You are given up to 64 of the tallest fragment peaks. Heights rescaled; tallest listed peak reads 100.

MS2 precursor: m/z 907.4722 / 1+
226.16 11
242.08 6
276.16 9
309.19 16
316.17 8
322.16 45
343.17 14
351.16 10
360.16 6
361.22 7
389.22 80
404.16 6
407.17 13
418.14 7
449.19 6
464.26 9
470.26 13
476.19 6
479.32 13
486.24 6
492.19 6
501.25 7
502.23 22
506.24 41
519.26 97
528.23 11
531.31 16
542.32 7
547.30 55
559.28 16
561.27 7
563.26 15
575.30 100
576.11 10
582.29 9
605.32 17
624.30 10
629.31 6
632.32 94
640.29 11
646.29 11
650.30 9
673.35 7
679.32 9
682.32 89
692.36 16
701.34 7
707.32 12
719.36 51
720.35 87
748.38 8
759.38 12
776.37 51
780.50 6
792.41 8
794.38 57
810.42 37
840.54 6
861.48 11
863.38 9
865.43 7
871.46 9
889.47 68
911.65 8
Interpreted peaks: 226.16 (b2+), 389.22 (b3+), 407.17 (YWG internal), 501.25 (y5-H2O+), 519.26 (y5+), 547.30 (a4+), 575.30 (b4+), 632.32 (b5+), 682.32 (y6+), 719.36 (b6+), 748.38 (a7+), 776.37 (b7+), 792.41 (y7-H2O+), 810.42 (y7+), 889.47 (precursor-H2O+)
Top candidate: PKYWGSGL
How sure: firm, 99%
Next best: none close
Modified residues: none
Chemical formula: C44H62N10O11
Monoisotopic mass: 906.4600 Da
Intensity explained: 53%
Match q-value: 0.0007
Source protein: Serine/threonine-protein kinase VRK1 (VRK1, Q99986)
Precursor neutral mass: 906.465 Da
Stretches of unproven order: none

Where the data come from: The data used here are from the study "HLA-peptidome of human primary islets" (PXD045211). Organism(s): Homo sapiens. Experimental condition: material: pancreatic islets; clinical group: non-diabetic donor; treatment: none (untreated); extract: HLA class I-bound peptides (W6/32 immunoprecipitation). Protease digestion: not performed. Note that the instrument was timsTOF SCP.